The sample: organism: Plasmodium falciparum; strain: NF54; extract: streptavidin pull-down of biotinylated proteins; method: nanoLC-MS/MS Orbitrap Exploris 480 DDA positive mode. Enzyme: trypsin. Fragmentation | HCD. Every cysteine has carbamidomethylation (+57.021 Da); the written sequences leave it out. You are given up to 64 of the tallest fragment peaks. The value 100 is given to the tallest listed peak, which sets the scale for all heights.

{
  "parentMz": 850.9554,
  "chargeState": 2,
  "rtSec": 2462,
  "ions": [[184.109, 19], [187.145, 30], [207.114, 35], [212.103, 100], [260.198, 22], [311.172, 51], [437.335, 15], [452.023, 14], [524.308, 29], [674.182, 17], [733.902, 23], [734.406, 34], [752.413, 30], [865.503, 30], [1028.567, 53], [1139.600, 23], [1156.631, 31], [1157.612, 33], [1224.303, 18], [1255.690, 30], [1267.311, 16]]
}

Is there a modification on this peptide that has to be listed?
No reportable modification.

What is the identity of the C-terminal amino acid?
Lysine, i.e. K.

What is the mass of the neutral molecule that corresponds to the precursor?
The m/z less the proton mass (1.00728), all multiplied by 2, is 1699.896 Da.

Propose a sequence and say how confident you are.
YAPNVQYLLDTYIK
How sure: secure

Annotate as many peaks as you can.
y2	260.198
y4	524.308
y6	752.413
y7	865.503
y8	1028.567
y9	1156.631
y10	1255.690
y12++	733.902
y6-H2O	734.406
y9-NH3	1139.600
a2	207.114
internal-PN-CO	184.109
internal-PN	212.103
internal-PNV	311.172